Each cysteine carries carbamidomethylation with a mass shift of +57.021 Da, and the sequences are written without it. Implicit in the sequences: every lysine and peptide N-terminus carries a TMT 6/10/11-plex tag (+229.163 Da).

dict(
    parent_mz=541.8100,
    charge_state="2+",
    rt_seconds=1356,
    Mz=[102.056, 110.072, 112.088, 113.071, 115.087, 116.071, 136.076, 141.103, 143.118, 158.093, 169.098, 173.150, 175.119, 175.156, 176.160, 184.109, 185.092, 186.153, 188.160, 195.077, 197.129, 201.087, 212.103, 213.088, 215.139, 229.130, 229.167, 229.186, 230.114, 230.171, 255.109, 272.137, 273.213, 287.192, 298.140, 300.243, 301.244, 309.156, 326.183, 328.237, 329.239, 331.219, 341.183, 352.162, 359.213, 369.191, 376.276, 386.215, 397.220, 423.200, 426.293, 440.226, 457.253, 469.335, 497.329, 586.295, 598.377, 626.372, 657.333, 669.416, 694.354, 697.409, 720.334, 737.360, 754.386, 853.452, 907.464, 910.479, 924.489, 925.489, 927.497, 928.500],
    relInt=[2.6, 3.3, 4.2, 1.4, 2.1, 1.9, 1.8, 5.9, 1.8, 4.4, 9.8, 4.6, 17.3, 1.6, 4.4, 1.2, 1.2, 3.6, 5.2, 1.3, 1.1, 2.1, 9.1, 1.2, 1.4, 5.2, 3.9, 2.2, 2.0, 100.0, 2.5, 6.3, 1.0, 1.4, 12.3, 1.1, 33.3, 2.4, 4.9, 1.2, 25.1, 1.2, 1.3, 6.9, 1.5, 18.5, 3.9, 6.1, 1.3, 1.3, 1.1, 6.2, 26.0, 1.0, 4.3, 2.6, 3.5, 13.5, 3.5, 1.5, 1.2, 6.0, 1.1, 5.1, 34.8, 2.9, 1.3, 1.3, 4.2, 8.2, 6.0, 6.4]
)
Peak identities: y1 +R at 175.119 | y3 +PN at 386.215 | y4 +A at 457.253 | y4^2 at 229.130 | y5 +E at 586.295 | y6 +A at 657.333 | y7 +P at 754.386 | b1 +V at 329.239 | b2 +P at 426.293 | b3 +A at 497.329 | b4 +E at 626.372 | b5 +A at 697.409 | y1-NH3 at 158.093 | y2-NH3 at 272.137 | y3-NH3 at 369.191 | y4-NH3 at 440.226 | y7-NH3 at 737.360 | a1 at 301.244 | a3 at 469.335 | a4 at 598.377 | a5 at 669.416 | int PA-CO at 141.103 | int PA at 169.098 | int PN-CO at 184.109 | int AE at 201.087 | int PN at 212.103 | int PAE at 298.140 | Imm-E at 102.056 | Imm-R-NH3 at 112.088 | intact tag at 230.171
Leading candidate: VPAEAPNR, 90%
Modifications: only the fixed ones | Calculated monoisotopic mass: 1081.6083 Da | Matched intensity: 77% | Cleavages seen: 6 of 7 | Protein match: Transmembrane protein 223 (Tmem223, Q9CQE2) | Neutral mass: 1081.605 Da

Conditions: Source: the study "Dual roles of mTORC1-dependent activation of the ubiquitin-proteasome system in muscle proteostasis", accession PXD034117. The sample comes from Mus musculus. Sample details: material: skeletal muscle. Proteins were digested with trypsin. The instrument used was Q Exactive HF.